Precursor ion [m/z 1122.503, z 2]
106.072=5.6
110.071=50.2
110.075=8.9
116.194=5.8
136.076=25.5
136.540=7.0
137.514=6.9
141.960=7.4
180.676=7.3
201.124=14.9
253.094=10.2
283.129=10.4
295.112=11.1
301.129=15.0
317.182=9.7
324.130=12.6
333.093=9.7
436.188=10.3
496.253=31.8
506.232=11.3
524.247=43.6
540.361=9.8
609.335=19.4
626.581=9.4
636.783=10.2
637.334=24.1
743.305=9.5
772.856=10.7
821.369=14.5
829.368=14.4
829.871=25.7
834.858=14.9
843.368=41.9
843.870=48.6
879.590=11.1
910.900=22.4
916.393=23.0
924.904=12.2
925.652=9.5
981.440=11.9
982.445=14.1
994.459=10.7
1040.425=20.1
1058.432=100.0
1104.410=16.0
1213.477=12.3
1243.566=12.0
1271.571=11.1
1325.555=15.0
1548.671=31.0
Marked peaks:
283.129: y2 +YT
201.124: b2 +SI
524.247: b5 +ADH
637.334: b6 +I
994.459: b10
1271.571: b12 +NY
1548.671: b14 +YN
843.368: b15^2 +H
924.904: b16^2 +Y
981.440: b17^2 +I
506.232: b5-H2O
834.858: b15-NH3^2
916.393: b16-NH3^2
496.253: a5
609.335: a6
1243.566: a12
324.130: internal ADH
110.071: immonium H
136.076: immonium Y
843.870: b15^2 M+1
Leading candidate: SIADHIGGQDNYYNHYIYT (99%)
Modifications: none
Matched intensity: 51%
Backbone bonds with an ion: 9 of 18
Observed mass: 2242.991 Da
Cleavage: one end was not made by the enzyme

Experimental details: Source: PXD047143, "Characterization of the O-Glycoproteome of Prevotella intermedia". Organism: Prevotella intermedia ATCC 25611 = DSM 20706. Protein digestion was performed with trypsin. The peptides were measured on Orbitrap Fusion Lumos.